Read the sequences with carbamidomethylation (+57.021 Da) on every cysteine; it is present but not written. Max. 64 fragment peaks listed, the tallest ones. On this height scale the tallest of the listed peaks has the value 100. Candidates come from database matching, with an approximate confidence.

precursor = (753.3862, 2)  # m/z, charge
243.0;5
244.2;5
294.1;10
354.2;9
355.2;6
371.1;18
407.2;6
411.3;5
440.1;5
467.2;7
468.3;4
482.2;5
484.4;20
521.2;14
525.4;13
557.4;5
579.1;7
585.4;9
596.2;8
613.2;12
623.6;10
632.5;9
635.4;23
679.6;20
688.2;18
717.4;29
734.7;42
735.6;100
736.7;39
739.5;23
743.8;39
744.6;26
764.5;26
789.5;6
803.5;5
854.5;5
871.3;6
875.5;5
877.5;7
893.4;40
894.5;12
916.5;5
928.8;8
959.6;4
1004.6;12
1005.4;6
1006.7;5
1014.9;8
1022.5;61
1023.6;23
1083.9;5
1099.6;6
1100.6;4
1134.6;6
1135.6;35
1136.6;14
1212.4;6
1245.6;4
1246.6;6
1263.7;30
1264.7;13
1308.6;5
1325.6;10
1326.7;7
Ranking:
  NQQLEEENNLLR[Label:13C(6)] (prob. 0.99)
PTMs: a heavy SILAC label on R12
Formula: C55[13C]6H102N20O24
Precursor mass error: +0.1 ppm
Bond coverage: 10 of 11
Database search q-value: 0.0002
Species: Homo sapiens
Observed mass: 1504.758 Da
What each peak is:
ion	m/z
y2+	294.1
y3+	407.2
y4+	521.2
y5+	635.4
y6+	764.5
y7+	893.4
y8+	1022.5
y9+	1135.6
y10+	1263.7
y10++	632.5
b3+	371.1
b4+	484.4
b5+	613.2
b7+	871.3
b9+	1099.6
b10+	1212.4
b11+	1325.6
y7-H2O+	875.5
y8-H2O+	1004.6
y10-H2O+	1245.6
y10-NH3+	1246.6
b3-NH3+	354.2
b4-NH3+	467.2
b5-NH3+	596.2
b11-NH3+	1308.6
a5+	585.4
y7+ isotope	894.5
y8+ isotope	1023.6
b9+ isotope	1100.6
y9+ isotope	1136.6
y10+ isotope	1264.7
b11+ isotope	1326.7

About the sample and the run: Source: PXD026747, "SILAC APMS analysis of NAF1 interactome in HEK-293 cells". Species of origin: Homo sapiens. Recorded for this sample: strain: Flp-In T-REx 293; material: cells; time: 3 h induction. Protein cleavage by trypsin. Instrument used: LTQ Orbitrap Elite. MS2 resolution: low (0.5 m/z tolerance).